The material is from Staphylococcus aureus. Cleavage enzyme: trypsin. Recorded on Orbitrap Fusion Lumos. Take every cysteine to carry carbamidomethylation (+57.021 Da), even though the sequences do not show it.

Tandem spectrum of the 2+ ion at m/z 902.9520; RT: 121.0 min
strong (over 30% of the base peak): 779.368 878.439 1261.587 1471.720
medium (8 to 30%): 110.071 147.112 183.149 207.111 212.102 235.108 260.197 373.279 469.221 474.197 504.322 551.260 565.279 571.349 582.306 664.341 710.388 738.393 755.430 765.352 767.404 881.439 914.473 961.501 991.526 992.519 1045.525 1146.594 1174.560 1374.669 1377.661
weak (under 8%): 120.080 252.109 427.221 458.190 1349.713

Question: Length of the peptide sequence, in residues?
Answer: Residues: 16.

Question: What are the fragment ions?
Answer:
y6 710.388
y7 +G 767.404
y8 +F 914.473
y9 +M 1045.525
y10 +E 1174.560
y11 +S 1261.587
y12 +L 1374.669
y13 +P 1471.720
b2 +AY 235.108
a2 207.111
internal-PLSE 427.221
immonium F 120.080

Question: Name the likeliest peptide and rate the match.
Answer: AYVPLSEMFGYATSLR [99%]